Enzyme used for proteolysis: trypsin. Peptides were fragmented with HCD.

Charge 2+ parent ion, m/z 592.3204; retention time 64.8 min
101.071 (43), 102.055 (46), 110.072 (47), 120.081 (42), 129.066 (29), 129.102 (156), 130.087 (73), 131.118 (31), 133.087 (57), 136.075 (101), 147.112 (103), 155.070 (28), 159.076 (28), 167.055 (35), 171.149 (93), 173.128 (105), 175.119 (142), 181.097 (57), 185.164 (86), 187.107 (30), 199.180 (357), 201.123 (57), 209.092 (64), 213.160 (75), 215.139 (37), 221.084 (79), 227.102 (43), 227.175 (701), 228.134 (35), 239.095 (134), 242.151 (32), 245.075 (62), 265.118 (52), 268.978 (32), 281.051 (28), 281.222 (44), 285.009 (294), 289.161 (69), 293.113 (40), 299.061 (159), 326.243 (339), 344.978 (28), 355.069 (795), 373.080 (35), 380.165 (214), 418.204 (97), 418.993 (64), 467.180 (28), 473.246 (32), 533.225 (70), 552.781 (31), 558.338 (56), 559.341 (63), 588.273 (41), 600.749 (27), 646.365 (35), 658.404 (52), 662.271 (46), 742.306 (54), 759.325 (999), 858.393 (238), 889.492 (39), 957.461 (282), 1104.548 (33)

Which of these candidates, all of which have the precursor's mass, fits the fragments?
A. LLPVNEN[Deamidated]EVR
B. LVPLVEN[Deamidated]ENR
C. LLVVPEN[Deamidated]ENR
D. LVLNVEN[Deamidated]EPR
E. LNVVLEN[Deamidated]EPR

Answer: C
Matching b and y ions: 3 for A, 6 for B, 11 for C, 4 for D and 2 for E.

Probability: 99%
Interpreted peaks:
102.055	imm(E)
175.119	y(1)
185.164	int. LV-CO
199.180	a(2)
209.092	int. PE-H2O
213.160	int. LV
227.102	int. PE
227.175	b(2)
245.075	int. EN[Deamidated]
289.161	y(2)
326.243	b(3)
380.165	y(6)^2+
418.204	y(3)
533.225	y(4)
662.271	y(5)
742.306	y(6)-NH3
759.325	y(6)
858.393	y(7)
957.461	y(8)